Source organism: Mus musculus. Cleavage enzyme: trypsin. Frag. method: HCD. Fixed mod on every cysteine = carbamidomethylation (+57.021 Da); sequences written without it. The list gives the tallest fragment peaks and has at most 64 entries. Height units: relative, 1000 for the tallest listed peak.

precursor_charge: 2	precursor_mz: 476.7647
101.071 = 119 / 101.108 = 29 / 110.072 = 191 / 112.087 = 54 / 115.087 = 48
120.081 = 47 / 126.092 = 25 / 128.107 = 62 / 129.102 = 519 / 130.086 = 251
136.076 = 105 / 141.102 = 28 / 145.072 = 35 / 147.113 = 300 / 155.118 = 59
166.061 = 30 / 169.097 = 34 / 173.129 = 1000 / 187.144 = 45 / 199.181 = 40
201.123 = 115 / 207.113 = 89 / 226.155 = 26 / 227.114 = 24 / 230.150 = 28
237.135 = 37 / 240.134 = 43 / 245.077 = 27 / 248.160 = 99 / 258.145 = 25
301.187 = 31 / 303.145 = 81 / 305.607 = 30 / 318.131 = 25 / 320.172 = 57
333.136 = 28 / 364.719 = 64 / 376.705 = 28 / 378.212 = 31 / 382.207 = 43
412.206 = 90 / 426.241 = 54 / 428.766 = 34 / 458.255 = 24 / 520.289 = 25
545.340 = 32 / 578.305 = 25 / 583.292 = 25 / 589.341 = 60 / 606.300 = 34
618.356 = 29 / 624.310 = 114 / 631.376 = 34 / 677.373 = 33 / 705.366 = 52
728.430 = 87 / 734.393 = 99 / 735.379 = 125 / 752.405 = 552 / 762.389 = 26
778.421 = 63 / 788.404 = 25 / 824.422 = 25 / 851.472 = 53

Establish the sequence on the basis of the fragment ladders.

The precursor, m/z 476.7647 with charge state 2+, has neutral mass 951.515 Da.

y series, read from the C-terminus, starting from water plus a proton (19.018):
y1 147.113: +128.095 = K
y2 248.160: +101.047 = T
y 589.341: +341.181 = a gap that this step does not resolve
y 752.405: +163.064 = Y
y 851.472: +99.067 = V
Final y -> MH+: 101.05 = T

b ladder, read from the N-terminal end, beginning with a proton (1.007):
b2 201.123: +200.116 = a gap, perhaps L/I + S, or T + V
b4 520.289: +319.166 = a gap, perhaps R + Y
b6 705.366: +185.077 = a gap, perhaps A + N, or G + Q
Remaining mass between the last b ion and MH+ - H2O: 229.15 = a gap, perhaps K + T

The complement of y 589.341 lies 156.10 from b 520.289: R

Combined: TVYR[185.077 Da]TK. These steps give only the mass of each gap.

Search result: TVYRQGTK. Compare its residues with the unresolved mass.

The gap of 185.077 is QG, calculated 185.080.
Total: 951.514 Da calculated, 951.515 Da from the precursor.

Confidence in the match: 0.99
Peak annotations: 173.129: a2, 752.405: y6, 129.102: y1-H2O, 147.113: y1, 130.086: y1-NH3, 735.379: y6-NH3, 101.071: imm. Q, 201.123: b2, 136.076: imm. Y, 248.160: y2, 734.393: y6-H2O, 589.341: y5, 320.172: internal-YR, 112.087: imm. R-NH3, 426.241: y7^2, 851.472: y7, 705.366: b6, 677.373: a6, 101.108: imm. K, 376.705: y6^2, 230.150: y2-H2O, 520.289: b4, 788.404: b7-H2O